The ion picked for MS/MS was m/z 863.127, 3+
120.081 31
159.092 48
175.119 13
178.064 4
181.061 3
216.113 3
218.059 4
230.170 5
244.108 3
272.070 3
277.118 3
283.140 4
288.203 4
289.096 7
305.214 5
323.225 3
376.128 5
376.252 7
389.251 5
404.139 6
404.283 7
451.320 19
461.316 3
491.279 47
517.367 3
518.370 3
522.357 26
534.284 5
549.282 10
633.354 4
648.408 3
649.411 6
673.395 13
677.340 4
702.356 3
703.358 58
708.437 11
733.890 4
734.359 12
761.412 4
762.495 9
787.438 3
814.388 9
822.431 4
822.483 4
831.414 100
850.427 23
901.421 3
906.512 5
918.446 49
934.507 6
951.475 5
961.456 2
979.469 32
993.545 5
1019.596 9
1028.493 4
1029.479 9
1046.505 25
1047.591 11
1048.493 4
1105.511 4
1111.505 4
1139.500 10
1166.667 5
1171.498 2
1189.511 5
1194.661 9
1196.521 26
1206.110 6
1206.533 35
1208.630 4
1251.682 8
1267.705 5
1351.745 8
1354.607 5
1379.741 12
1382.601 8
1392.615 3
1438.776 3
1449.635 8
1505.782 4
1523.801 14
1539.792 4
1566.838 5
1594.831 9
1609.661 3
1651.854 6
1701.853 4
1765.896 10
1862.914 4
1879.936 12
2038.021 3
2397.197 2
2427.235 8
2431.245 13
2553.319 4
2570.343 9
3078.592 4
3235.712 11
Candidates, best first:
* (+304.21)-RPDNFIFGQSGAGNNWAK(+304.21): 99%
Mods: a TMTpro tag on the N-terminus and a TMTpro tag on K18
Molecular formula: C104[13C]14H177N29[15N]4O32
Theoretical neutral mass: 2586.3588 Da
Bond coverage: 17 of 17
From protein: Tubulin beta-3 chain (Tubb3, Q4QRB4)
Position in protein: 86-103
Organism: Rattus norvegicus
Specificity: one end was not made by the enzyme
Order not fixed by the main ion series: none
Assignments: imm. F (120.081), imm. W (159.092), intact tag (305.214), y1 (451.320), b1 (461.316), y2 (522.357), b3 (673.395), y16+++ (677.340), y3 (708.437), b10++ (733.890), b4 (787.438), y4 (822.483), a5 (906.512), b5 (934.507), y6 (993.545), a6 (1019.596), b6 (1047.591), a7 (1166.667), b7 (1194.661), y9 (1208.630), b8 (1251.682), a9 (1351.745), b9 (1379.741), b11-H2O (1505.782), b11 (1523.801), a12 (1566.838), b12 (1594.831), b13 (1651.854), b14 (1765.896), b15-NH3 (1862.914), b15 (1879.936)

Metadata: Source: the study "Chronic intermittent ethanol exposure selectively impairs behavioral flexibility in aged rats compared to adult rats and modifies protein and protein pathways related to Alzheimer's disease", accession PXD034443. Sample source (organism): Rattus norvegicus. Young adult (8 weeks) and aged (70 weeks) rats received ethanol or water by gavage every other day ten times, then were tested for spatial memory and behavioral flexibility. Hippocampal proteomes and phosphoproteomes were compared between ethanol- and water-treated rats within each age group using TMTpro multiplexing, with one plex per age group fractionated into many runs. Experimental condition: material: hippocampus; time: young adult (8 weeks old at start); tmt mix: ethanol gavage and water gavage rats; fraction: 14. The proteins were cleaved with trypsin. Run on Q Exactive HF.